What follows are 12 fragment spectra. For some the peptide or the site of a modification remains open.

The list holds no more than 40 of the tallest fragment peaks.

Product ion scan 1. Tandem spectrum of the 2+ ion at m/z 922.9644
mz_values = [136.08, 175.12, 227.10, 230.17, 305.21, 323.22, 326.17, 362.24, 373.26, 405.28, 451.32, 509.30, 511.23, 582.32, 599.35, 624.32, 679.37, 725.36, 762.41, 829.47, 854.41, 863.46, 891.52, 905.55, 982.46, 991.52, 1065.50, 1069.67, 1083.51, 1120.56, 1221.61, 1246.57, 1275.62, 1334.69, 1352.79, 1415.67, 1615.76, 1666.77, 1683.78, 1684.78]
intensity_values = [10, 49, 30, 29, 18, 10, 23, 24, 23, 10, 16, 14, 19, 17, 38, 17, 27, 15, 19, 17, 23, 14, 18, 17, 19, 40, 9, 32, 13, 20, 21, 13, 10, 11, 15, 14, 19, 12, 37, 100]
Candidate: [+304.2071]-GC[+45.9877]LTEQTYPEVVR
Confidence: strong
Marked peaks:
immonium Y: 136.08
y1: 175.12
internal PE: 227.10
cleaved tag: 305.21
internal PEV: 326.17
b1: 362.24
y3: 373.26
b2: 511.23
y5-NH3: 582.32
y5: 599.35
b3: 624.32
b4: 725.36
y6: 762.41
b5: 854.41
y7: 863.46
b6: 982.46
y8: 991.52
b7-H2O: 1065.50
b7: 1083.51
y9: 1120.56
y10: 1221.61
b8: 1246.57
y11: 1334.69

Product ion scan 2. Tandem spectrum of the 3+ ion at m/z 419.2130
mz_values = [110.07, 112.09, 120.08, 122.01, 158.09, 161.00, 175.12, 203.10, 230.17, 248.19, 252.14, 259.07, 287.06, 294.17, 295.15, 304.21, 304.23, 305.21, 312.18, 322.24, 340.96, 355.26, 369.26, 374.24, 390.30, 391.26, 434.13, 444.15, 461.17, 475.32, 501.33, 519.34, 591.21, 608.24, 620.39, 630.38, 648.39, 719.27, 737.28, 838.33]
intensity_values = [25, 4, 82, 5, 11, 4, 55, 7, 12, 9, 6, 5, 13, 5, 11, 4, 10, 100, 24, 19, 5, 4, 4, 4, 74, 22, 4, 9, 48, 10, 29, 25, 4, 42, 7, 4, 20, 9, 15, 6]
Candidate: [+304.2071]-ITEFC[+45.9877]HR
Confidence: strong
Marked peaks:
immonium H: 110.07
immonium R-NH3: 112.09
immonium F: 120.08
y1-NH3: 158.09
y1: 175.12
internal C[+45.9877]H-CO: 259.07
internal C[+45.9877]H: 287.06
y2-H2O: 294.17
y2-NH3: 295.15
cleaved tag: 305.21
y2: 312.18
a1: 390.30
internal FC[+45.9877]H: 434.13
y3-NH3: 444.15
y3: 461.17
b2-H2O: 501.33
b2: 519.34
y4-NH3: 591.21
y4: 608.24
a3: 620.39
b3-H2O: 630.38
b3: 648.39
y5-H2O: 719.27
y5: 737.28
y6: 838.33

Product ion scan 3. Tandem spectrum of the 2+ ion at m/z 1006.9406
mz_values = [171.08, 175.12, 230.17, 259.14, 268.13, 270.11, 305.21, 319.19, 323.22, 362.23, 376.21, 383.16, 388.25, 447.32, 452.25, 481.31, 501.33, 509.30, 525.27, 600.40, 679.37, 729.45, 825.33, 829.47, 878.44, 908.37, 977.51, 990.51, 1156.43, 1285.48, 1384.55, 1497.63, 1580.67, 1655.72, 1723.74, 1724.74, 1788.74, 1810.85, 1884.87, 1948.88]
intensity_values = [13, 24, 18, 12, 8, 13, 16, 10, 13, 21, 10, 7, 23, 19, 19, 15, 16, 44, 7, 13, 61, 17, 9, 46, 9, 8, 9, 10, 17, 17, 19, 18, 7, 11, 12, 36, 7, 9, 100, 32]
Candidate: [+304.2071]-M[+15.9949]IVEC[+45.9877]VM[+15.9949]NNATC[+45.9877]TR
Confidence: weak
Marked peaks:
y1: 175.12
y2-NH3: 259.14
cleaved tag: 305.21
b1: 452.25
b2-CH4SO: 501.33
b3-CH4SO: 600.40
b4-CH4SO: 729.45
y7: 825.33
b5-CH4SO: 878.44
y8-CH4SO: 908.37
b6-CH4SO: 977.51
y10-CH4SO: 1156.43
y11-CH4SO: 1285.48
y12-CH4SO: 1384.55
y13-CH4SO: 1497.63

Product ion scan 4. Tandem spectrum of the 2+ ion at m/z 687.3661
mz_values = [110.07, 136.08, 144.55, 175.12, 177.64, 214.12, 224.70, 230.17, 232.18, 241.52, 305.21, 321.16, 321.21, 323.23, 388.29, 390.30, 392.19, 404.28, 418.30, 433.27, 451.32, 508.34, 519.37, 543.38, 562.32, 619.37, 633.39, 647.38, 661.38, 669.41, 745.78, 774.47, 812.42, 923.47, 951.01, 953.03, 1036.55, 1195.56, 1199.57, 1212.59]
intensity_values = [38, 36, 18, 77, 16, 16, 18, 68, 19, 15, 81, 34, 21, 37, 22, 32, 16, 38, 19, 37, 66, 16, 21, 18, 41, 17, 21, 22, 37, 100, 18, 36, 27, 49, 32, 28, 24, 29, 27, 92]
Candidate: [+304.2071]-QEVLC[+45.9877]LYR
Confidence: strong
Marked peaks:
immonium Y: 136.08
y1: 175.12
cleaved tag: 305.21
y2-NH3: 321.16
b1: 433.27
b2: 562.32
a3: 633.39
b3: 661.38
b4: 774.47
y6: 812.42
b5: 923.47
b6: 1036.55

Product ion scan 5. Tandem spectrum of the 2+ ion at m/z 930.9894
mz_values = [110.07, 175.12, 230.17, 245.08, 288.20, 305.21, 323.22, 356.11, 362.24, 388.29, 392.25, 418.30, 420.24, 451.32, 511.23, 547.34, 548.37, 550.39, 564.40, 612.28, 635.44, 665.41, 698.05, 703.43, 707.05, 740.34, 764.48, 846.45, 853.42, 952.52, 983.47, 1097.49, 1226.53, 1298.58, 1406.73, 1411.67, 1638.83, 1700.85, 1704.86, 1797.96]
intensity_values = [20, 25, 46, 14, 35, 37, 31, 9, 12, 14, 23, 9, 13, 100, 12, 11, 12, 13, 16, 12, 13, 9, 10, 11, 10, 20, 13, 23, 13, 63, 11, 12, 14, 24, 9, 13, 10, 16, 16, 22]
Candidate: [+304.2071]-GC[+45.9877]TQLEDEALK[+304.2071]
Confidence: strong
Marked peaks:
cleaved tag: 305.21
b1: 362.24
y1: 451.32
b2: 511.23
y2: 564.40
b3: 612.28
y3: 635.44
b4: 740.34
y4: 764.48
b5: 853.42
b7: 1097.49
b8: 1226.53

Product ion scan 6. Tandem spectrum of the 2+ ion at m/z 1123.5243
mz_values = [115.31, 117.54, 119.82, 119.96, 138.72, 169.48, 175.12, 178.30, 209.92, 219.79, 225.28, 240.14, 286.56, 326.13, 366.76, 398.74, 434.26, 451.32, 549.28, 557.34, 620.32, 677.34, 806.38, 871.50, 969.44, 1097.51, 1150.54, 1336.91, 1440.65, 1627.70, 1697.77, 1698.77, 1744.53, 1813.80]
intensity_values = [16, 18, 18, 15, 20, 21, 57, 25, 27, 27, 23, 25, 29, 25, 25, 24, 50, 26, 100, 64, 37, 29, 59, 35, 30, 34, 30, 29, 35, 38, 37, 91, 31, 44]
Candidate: [+304.2071]-EDAGEYQC[+45.9877]EISNPVSVR
Confidence: strong
Marked peaks:
y1: 175.12
b1: 434.26
b2: 549.28
y5: 557.34
b3: 620.32
b4: 677.34
b5: 806.38
y8: 871.50
b6: 969.44
b7: 1097.51
y12: 1440.65
y15: 1697.77

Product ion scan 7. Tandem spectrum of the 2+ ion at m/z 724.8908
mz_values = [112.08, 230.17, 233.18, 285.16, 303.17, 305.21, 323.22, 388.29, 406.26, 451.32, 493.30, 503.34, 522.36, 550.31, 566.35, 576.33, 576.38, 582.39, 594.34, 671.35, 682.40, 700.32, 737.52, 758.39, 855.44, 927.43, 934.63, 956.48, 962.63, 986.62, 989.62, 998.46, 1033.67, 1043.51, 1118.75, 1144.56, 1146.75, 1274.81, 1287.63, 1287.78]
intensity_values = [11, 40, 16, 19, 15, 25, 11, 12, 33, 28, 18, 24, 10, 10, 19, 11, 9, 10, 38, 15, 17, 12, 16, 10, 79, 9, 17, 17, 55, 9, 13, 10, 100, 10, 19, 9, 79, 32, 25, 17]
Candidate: [+304.2071]-TSTPSC[+45.9877]AK[+304.2071]
Confidence: strong
Marked peaks:
cleaved tag: 305.21
b1: 406.26
y1: 451.32
b2: 493.30
y2: 522.36
a3: 566.35
b3-H2O: 576.33
b3: 594.34
y3: 671.35
y4: 758.39
y5: 855.44
b6: 927.43
y6: 956.48
b7: 998.46
y7: 1043.51

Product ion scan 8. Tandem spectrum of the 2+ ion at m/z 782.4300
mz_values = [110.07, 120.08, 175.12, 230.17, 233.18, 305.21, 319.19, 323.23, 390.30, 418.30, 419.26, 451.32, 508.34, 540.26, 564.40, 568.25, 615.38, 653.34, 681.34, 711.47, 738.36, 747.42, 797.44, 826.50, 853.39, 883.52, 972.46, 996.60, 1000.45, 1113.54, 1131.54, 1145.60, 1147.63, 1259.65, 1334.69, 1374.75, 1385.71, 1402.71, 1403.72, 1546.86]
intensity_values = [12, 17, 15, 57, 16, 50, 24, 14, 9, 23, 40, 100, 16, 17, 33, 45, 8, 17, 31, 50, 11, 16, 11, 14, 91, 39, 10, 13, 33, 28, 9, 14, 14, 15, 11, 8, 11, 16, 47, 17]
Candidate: [+304.2071]-NC[+45.9877]IGDFLK[+304.2071]
Confidence: strong
Marked peaks:
immonium F: 120.08
cleaved tag: 305.21
b1: 419.26
y1: 451.32
a2: 540.26
y2: 564.40
b2: 568.25
a3: 653.34
b3: 681.34
y3: 711.47
b4: 738.36
y4: 826.50
b5: 853.39
y5: 883.52
a6: 972.46
y6: 996.60
b6: 1000.45
b7: 1113.54
y7: 1145.60

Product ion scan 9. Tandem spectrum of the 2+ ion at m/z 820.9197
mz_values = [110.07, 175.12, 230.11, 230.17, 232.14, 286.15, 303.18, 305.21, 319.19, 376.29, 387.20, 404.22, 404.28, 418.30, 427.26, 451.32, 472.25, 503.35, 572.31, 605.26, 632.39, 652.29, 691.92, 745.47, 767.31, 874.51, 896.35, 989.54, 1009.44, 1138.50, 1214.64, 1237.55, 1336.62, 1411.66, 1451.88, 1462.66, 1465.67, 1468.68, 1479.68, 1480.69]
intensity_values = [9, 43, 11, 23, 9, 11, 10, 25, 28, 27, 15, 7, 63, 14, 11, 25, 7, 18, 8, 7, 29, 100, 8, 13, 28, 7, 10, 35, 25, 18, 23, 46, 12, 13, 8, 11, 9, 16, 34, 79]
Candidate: [+304.2071]-VVELEDC[+45.9877]VTQR
Confidence: strong
Marked peaks:
y1: 175.12
internal TQ: 230.11
y2-NH3: 286.15
y2: 303.18
cleaved tag: 305.21
a1: 376.29
y3-NH3: 387.20
y3: 404.22
b1: 404.28
b2: 503.35
b3: 632.39
y5: 652.29
b4: 745.47
y6: 767.31
b5: 874.51
y7: 896.35
b6: 989.54
y8: 1009.44
y10: 1237.55

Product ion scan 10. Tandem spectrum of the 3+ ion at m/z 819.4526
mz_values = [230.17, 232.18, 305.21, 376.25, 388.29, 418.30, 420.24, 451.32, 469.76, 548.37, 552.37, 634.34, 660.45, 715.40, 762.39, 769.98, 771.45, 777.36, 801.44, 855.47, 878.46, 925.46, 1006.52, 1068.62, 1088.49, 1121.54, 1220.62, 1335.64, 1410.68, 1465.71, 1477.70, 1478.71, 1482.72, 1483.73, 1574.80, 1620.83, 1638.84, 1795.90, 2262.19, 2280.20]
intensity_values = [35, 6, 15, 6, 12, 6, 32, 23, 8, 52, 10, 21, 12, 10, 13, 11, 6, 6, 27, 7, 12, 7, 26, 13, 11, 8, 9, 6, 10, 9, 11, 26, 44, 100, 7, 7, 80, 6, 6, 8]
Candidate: (tmtpro)-DSK(tmtpro)EPQNGDSELPK(tmtpro)
Confidence: strong
Chemical formula: C87[13C]21H177N21[15N]6O36
Precursor mass error: -0.7 ppm
Marked peaks:
cleaved tag: 305.21
b1: 420.24
y1: 451.32
y2: 548.37
b4: 1068.62
b11: 1795.90

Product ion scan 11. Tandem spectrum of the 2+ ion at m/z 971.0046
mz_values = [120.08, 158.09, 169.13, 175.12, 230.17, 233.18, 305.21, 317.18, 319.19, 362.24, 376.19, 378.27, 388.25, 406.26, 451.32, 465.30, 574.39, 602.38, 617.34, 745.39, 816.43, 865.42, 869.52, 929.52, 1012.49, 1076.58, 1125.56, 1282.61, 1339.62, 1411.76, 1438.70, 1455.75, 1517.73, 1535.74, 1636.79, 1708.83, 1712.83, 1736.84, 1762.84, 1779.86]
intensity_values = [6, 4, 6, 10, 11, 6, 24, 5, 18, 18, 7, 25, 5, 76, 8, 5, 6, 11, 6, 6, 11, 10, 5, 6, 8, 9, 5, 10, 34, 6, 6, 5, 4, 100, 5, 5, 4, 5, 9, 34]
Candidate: [+304.2071]-TPVGGC[+45.9877]FLAQLQSGGR
Confidence: strong
Marked peaks:
immonium F: 120.08
y1-NH3: 158.09
y1: 175.12
cleaved tag: 305.21
y4: 376.19
a1: 378.27
b1: 406.26
a3: 574.39
b3: 602.38
y6: 617.34
y7: 745.39
y8: 816.43
b6: 865.42
y9: 929.52
b7: 1012.49
y10: 1076.58
b8: 1125.56
y12: 1282.61
y13: 1339.62
y14: 1438.70
y15-H2O: 1517.73
y15: 1535.74

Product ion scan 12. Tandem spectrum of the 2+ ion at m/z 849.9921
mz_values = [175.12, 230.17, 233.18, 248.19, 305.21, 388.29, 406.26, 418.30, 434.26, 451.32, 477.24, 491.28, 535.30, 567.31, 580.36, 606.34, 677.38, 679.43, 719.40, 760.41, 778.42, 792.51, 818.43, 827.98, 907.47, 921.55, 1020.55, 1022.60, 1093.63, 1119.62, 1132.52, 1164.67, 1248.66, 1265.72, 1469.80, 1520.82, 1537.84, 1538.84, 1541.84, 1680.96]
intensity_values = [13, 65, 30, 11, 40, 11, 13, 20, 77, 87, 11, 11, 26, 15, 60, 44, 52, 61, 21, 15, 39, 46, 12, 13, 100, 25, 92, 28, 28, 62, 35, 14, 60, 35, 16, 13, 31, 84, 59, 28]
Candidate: (tmtpro)-ETAATEIVEK(tmtpro)
Confidence: very strong
Chemical formula: C62[13C]14H129N13[15N]4O25
Precursor mass error: -0.0 ppm
Marked peaks:
cleaved tag: 305.21
a1: 406.26
b1: 434.26
y1: 451.32
b2: 535.30
y2: 580.36
b3: 606.34
b4: 677.38
y3: 679.43
b5-H2O: 760.41
b5: 778.42
y4: 792.51
b6: 907.47
y5: 921.55
b7: 1020.55
y6: 1022.60
y7: 1093.63
b8: 1119.62
y8: 1164.67
b9: 1248.66
y9: 1265.72

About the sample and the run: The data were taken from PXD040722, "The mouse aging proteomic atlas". The sample material stems from Mus musculus. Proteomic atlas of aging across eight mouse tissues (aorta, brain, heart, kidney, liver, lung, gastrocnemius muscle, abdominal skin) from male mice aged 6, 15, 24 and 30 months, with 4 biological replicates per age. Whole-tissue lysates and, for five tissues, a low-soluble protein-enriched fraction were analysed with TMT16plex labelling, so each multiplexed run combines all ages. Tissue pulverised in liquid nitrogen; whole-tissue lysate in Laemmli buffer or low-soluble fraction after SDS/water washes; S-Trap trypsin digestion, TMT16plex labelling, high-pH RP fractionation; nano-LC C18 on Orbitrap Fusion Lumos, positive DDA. Protease: trypsin. The mass spectrometer used for acquisition was Orbitrap Fusion Lumos.